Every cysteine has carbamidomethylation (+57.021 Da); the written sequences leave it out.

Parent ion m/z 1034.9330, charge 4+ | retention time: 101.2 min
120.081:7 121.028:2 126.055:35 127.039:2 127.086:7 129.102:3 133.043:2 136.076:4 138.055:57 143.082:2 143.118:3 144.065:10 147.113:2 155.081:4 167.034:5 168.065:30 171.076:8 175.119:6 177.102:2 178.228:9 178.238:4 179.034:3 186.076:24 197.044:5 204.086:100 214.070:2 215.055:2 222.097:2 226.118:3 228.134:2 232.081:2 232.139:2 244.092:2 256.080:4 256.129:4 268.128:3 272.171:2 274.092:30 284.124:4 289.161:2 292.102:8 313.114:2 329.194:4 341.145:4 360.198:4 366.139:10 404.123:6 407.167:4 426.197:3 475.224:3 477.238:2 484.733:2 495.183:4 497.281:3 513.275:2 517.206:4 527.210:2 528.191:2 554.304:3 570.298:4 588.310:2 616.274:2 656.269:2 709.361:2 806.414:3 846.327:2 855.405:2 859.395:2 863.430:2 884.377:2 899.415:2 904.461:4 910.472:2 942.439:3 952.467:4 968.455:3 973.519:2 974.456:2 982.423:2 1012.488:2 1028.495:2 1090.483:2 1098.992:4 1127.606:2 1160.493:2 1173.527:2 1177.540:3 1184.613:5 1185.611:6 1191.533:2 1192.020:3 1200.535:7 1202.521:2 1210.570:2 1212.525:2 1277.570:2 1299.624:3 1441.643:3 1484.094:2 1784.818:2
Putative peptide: DQCIVDDITYNVNDTFHK plus an N-glycan near 1940 Da; its composition is open (strong, 90%)
Assignments:
120.08,imm(F)
129.10,y1-H2O
133.04,imm(C(cam))
136.08,imm(Y)
138.06,HexNAc fragment oxonium
144.07,HexNAc fragment oxonium
147.11,y1
168.07,HexNAc-2H2O oxonium
186.08,HexNAc-H2O oxonium
204.09,HexNAc oxonium
244.09,b2
366.14,HexHexNAc oxonium
404.12,b3
517.21,b4
528.19,Hex2HexNAc oxonium
616.27,b5
846.33,b7
968.46,y16-H2O²⁺
1098.99,Y0²⁺
1200.54,Y1²⁺

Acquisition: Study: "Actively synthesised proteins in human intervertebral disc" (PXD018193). The sample was taken from Homo sapiens. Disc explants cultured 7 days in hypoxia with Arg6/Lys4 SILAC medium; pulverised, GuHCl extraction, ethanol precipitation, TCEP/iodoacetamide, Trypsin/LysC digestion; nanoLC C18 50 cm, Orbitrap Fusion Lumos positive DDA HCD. Sample details: material: annulus fibrosus; treatment: ex vivo explant culture with heavy arginine and lysine in hypoxia (1% oxygen); time: 7 days; medium: arginine- and lysine-free alpha-MEM with 10% dialysed FBS, Arg6 and Lys4. Proteolytic enzyme: trypsin. The peptide ions were fragmented by HCD; the mass spectrometer was Orbitrap Fusion Lumos.